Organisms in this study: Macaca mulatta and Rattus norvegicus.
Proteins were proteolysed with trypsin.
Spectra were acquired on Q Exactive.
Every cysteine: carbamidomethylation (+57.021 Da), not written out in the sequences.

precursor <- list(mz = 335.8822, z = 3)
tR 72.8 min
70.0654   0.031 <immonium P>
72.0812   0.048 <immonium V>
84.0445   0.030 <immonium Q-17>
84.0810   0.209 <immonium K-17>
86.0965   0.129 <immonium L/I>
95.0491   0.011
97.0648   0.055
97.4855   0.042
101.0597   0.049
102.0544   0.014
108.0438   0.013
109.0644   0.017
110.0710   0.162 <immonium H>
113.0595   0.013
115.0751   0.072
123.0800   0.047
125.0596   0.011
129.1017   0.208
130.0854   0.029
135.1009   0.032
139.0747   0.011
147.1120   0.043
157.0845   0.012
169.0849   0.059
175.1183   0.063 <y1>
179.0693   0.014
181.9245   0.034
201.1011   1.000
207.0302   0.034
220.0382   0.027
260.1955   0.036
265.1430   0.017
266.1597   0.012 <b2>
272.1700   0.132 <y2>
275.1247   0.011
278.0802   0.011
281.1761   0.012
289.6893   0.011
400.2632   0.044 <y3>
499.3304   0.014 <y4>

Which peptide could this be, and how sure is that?
HKLQVKPR
Match probability: 0.99

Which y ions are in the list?
y1, y2, y3 and y4.

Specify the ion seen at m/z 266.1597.
m/z 266.1597 corresponds to b2, i.e. the first 2 residues (HK), charge 1+.

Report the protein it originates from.
CRACD like (CRACDL, A0A1D5Q703, Macaca mulatta), residues 254 to 261 (other genes whose proteins hold it: 2).